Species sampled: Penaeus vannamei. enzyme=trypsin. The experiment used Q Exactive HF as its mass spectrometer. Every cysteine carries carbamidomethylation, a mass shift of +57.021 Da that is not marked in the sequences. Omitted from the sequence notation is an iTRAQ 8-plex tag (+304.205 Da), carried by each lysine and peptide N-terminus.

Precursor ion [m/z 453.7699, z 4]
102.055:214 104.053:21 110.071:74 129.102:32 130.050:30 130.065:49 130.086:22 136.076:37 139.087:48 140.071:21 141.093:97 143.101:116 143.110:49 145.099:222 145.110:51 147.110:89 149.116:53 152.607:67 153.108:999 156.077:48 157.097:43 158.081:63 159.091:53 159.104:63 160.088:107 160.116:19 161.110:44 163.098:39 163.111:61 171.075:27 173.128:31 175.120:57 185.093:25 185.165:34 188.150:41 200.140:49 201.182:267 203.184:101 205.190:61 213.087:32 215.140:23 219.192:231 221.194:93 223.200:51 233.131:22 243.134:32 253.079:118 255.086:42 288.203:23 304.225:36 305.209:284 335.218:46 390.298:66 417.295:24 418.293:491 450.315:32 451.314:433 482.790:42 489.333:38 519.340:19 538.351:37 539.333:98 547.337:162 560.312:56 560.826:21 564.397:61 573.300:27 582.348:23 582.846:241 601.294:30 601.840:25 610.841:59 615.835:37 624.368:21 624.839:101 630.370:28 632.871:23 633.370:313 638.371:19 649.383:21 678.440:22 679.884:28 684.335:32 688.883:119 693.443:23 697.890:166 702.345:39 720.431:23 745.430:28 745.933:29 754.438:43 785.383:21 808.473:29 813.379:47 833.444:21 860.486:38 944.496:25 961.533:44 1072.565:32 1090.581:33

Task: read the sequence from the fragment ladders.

Precursor: m/z 453.7699; charge: 4+; neutral mass: 1811.050 Da.

y series, reading in from the C-terminus, initial value water plus a proton (19.018):
y1 451.314: +432.296 = K(+304.21)
y2 564.397: +113.083 = L/I
y3 693.443: +129.046 = E
y4 808.473: +115.030 = D
From the last y ion to the whole peptide (MH+): 1003.58 = a gap, not read here

b ions in order from the N-terminus, measured from a proton (1.007):
b1 418.293: +417.286 = L/I with the terminal +304.21
b2 547.337: +129.044 = E

Joining the ladders at b 547.337 and y 808.473: 457.26 = a gap, not read here

Reading, N- to C-terminus: LE[gap 457.26]DELK (unresolved stretches are given as masses). L stands for leucine or isoleucine, which have the same mass.

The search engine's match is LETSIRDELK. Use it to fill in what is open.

TSIR weighs 457.265, for the gap of 457.26.
Total: 1811.061 Da calculated, 1811.050 Da from the precursor.

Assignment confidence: 99%
Fragment matches: 418.293 b1+ | 451.314 y1+ | 633.370 y8++ | 305.209 cleaved tag | 582.846 y7++ | 102.055 E immonium | 697.890 y9++ | 547.337 b2+ | 688.883 y9-H2O++ | 624.839 b8++ | 539.333 y6++ | 390.298 a1+ | 564.397 y2+ | 560.312 b7++ | 482.790 y5++ | 615.835 b8-H2O++ | 808.473 y4+ | 630.370 b3-H2O+ | 693.443 y3+ | 624.368 y8-H2O++ | 519.340 a2+